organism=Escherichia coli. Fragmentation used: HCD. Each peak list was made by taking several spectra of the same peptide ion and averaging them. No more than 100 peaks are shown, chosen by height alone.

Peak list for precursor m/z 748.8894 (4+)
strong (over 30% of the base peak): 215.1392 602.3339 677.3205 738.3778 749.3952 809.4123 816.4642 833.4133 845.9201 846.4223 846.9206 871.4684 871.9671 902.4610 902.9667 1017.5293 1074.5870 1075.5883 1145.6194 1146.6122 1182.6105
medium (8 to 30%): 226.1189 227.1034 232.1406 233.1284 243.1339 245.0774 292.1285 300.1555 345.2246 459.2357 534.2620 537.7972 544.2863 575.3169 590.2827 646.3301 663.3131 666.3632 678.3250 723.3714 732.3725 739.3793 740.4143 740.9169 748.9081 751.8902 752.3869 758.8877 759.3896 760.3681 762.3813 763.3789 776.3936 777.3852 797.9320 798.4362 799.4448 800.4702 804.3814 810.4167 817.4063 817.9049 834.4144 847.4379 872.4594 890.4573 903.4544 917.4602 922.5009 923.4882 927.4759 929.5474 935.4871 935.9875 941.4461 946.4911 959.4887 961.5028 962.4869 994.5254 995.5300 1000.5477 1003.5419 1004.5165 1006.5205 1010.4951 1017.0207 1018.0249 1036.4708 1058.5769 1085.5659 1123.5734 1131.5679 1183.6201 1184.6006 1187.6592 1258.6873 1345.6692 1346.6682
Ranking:
1. DPHHFAVLLGFGATAIYPYLAYETLGR: very strong, 99%
Modified residues: none
Calculated monoisotopic mass: 2991.5283 Da
Backbone bonds with an ion: 15 of 26
From protein: Glutamate synthase [NADPH] large chain (gltB, P09831)
Residues: 658-684
Organism: Escherichia coli
Order not shown by the fragments: D1-P2, H3-V7, L9-G10, F11-G12, A13-T14, A15-I16, E23-T24, G26-R27
Fragment ions: {"232.14": "y2", "345.22": "y3", "459.24": "b8++", "544.29": "b10++", "575.32": "y5", "590.28": "internal PHHFA", "646.33": "b12++", "723.37": "b14-H2O++", "732.37": "b14++", "738.38": "y6", "739.38": "y6 iso1", "758.89": "b15-H2O++", "759.39": "b15-H2O++ iso1", "776.39": "a7", "777.39": "a7 iso1", "804.38": "b7", "809.41": "y7", "810.42": "y7 iso1", "917.46": "b8", "922.50": "y8", "927.48": "y25+++", "1085.57": "y9", "1182.61": "y10", "1183.62": "y10 iso1", "1345.67": "y11", "1346.67": "y11 iso1"}